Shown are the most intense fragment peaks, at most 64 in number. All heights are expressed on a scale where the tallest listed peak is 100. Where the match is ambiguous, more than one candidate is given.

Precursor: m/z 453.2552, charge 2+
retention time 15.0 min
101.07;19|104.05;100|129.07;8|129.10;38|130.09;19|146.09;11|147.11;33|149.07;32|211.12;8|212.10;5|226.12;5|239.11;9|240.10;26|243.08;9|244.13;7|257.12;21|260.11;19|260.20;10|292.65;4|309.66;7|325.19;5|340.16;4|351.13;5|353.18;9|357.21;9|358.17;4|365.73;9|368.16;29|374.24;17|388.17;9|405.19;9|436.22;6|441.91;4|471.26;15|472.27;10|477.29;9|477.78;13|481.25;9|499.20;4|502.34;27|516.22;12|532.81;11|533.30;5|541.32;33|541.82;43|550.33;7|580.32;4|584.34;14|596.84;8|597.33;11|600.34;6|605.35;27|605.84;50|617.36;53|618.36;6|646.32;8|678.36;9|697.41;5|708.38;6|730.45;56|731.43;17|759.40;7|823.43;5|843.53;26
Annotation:
147.11  y1 +K
260.20  y2 +L
678.36  y5 +PFC[+71.0371]
472.27  b4
646.32  b5 +C[+71.0371]
759.40  b6 +L
129.10  y1-H2O
130.09  y1-NH3
211.12  b2-NH3
Call: ARPFC[+71.0371]LK
Confidence: possible, 40%
Alternatives: another sequence or form - possible, 60%
Measured neutral mass: 904.496 Da

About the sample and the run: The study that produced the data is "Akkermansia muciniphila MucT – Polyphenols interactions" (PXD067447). Taxon: Akkermansia muciniphila ATCC BAA-835. Conditions of this sample: strain: MucT (ATCC BAA-835); material: cells; medium: basal medium; treatment: vehicle control; time: 12 h. Protease: trypsin. For these measurements the instrument was Orbitrap Exploris 480 and fragmentation was done by HCD.